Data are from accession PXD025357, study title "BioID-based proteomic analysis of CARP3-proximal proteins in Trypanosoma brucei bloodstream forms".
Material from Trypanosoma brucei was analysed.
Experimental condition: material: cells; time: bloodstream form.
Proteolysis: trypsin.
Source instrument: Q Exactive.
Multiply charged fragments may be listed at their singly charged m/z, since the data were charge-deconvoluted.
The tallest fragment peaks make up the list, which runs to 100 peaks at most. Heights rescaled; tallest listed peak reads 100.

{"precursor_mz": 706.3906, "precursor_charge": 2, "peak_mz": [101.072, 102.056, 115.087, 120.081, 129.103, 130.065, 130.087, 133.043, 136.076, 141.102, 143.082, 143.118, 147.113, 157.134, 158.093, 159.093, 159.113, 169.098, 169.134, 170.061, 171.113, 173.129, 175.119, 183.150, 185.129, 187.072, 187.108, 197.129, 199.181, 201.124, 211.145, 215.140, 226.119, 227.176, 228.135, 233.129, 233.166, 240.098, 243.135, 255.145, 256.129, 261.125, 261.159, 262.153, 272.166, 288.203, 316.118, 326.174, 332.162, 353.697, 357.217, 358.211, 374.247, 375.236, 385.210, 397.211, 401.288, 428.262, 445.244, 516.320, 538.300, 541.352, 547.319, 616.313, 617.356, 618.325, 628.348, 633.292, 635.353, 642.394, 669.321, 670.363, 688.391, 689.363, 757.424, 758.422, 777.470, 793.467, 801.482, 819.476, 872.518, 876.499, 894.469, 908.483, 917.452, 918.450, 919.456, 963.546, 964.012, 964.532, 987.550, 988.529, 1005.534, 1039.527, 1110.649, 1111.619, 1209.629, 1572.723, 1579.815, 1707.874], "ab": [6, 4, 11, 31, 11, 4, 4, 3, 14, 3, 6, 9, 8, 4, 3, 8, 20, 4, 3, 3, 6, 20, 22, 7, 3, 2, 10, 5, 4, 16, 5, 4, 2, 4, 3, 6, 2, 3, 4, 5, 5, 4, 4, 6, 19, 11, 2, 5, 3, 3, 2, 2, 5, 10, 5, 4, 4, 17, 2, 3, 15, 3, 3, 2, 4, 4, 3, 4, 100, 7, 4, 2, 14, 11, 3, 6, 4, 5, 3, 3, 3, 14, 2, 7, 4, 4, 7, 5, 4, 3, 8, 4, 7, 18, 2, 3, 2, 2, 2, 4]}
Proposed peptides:
- VDPLDALALTDIR (90%)
Modifications: none; Molecular formula: C62H106N16O21; Mass error: -3.7 ppm; Share of listed intensity explained: 11%; Backbone bonds with an ion: 7 of 12; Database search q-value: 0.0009; Protein's organism: Trypanosoma brucei
What each peak is:
  158.09 y1-NH3
  175.12 y1
  187.11 a2
  288.20 y2
  617.36 y5
  688.39 y6
  801.48 y7
  872.52 y8
  987.55 y9